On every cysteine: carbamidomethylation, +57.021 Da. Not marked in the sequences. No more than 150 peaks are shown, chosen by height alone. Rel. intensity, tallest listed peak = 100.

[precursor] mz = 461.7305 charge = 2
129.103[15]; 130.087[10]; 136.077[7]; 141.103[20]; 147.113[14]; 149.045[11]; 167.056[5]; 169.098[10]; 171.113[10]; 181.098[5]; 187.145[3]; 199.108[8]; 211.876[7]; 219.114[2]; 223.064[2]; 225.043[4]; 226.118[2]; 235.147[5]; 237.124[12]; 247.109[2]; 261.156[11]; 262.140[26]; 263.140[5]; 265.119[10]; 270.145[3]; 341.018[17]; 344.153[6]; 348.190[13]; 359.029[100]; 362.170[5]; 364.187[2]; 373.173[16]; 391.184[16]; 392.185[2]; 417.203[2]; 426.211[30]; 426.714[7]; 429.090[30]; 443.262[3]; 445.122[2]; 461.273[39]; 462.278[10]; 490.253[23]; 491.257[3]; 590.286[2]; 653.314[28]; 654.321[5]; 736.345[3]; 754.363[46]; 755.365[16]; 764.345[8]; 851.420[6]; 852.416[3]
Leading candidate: APTYVEDK
Match confidence: 0.99
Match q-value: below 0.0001
Protein match: Large ribosomal subunit protein bL32 (rpmF, Q57BA8)
Protein positions: 24-31
Residues the ladder does not order: none
Assignments:
754.363 y(6)
426.211 y(7)++
653.314 y(5)
262.140 y(2)
490.253 y(4)
141.103 a(2)
373.173 y(3)-H2O
755.365 y(6) isotope
391.184 y(3)
129.103 y(1)-H2O
147.113 y(1)
237.124 int TY-CO
130.087 y(1)-NH3
171.113 int PT-CO
265.119 int TY
169.098 b(2)
199.108 int PT
426.714 y(7)++ isotope
136.077 Imm-Y
851.420 y(7)
654.321 y(5) isotope
263.140 int YV
362.170 int PTY
235.147 int YV-CO
181.098 int PT-H2O
270.145 b(3)
852.416 y(7) isotope
736.345 y(6)-H2O
491.257 y(4) isotope
364.187 int TYV
247.109 int TY-H2O
590.286 int PTYVE
417.203 y(7)-H2O++
392.185 int YVE

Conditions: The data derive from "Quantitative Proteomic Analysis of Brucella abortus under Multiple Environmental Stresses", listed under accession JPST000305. Species of origin: Brucella abortus. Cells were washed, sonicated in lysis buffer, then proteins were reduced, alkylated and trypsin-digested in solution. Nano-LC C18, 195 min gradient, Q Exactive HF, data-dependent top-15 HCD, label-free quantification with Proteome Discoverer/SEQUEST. The proteins underwent trypsin digestion.